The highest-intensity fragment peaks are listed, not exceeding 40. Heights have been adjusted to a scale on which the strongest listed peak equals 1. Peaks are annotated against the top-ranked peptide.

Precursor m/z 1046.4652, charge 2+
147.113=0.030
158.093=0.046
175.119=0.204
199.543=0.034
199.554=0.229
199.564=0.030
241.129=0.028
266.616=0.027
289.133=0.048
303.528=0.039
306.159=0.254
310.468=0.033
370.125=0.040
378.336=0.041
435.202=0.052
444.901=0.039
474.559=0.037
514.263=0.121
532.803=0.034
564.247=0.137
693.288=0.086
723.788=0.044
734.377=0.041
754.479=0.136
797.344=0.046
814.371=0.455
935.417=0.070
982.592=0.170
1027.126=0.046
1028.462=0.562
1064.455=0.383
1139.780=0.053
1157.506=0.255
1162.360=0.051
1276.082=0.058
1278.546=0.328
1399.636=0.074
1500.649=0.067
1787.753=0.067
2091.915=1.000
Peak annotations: y1-NH3 = 158.093, y1 = 175.119, y2-NH3 = 289.133, y2 = 306.159, y3 = 435.202, b4 = 514.263, y4 = 564.247, y5 = 693.288, b7-NH3 = 797.344, b7 = 814.371, y7 = 935.417, b9 = 1028.462, y8 = 1064.455, b10 = 1157.506, y10 = 1278.546, b12 = 1399.636, precursor = 2091.915
Rank 1: REVEANDVDEIEEEEMR
Estimated confidence: 0.99
Bonds covered: 9 of 16
Protein: Cofilin, actophorin, putative (G4LX89)
Organism: Schistosoma mansoni
Observed mass: 2090.916 Da

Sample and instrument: The analysed material came from Schistosoma mansoni. The sample: material: esophageal fragment; time: adult, 45 days after mouse infection. Proteins were subjected to digestion with trypsin.